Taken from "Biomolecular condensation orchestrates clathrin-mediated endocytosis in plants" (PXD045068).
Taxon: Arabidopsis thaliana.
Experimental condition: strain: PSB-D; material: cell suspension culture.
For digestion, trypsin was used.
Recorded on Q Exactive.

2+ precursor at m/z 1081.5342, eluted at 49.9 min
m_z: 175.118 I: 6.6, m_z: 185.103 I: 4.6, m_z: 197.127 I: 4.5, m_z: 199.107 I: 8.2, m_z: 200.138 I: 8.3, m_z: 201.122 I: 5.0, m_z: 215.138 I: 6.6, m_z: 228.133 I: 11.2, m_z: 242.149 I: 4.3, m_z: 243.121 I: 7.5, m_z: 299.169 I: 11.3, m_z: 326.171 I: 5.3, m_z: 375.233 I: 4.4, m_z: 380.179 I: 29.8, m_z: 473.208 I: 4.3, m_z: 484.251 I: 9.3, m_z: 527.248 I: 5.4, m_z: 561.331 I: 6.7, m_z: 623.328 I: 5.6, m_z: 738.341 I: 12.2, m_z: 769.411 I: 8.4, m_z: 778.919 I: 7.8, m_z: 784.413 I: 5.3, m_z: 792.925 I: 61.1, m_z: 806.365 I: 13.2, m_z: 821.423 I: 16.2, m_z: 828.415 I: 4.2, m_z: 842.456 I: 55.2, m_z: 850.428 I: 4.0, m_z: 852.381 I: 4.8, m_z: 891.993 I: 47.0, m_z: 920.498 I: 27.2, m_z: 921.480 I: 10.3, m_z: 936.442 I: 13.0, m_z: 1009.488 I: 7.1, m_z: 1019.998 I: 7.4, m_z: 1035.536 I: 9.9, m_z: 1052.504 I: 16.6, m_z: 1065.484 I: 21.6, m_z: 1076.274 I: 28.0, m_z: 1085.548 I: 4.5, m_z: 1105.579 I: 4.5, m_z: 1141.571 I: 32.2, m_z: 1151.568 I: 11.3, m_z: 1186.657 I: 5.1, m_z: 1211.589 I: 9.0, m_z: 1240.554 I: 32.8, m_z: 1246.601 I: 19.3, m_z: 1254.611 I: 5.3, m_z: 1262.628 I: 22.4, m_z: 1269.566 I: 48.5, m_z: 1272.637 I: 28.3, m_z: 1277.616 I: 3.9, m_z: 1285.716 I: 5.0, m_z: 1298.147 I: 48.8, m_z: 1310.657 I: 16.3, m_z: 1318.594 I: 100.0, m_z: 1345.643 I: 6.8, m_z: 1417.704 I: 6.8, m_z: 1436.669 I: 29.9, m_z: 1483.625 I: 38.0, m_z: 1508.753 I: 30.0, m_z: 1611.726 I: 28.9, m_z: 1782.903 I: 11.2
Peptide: DIIGGLEAWAANVNPNFPTY, probability 0.90
Modifications: none | Chemical formula: C100H144N24O30 | Calculated mass: 2161.0480 Da | Mass error: +2.7 ppm | Explained intensity: 11% | Cleavages seen: 7 of 19 | Observed mass: 2161.054 Da | Order not shown by the fragments: D1-A8, W9-A11, P15-N16, P18-Y20
Assigned peaks:
a2	201.122
y3	380.179
y4	527.248
y6	738.341
b8	769.411
y7	852.381
y9	1065.484
b12	1211.589
b13	1310.657
b17	1782.903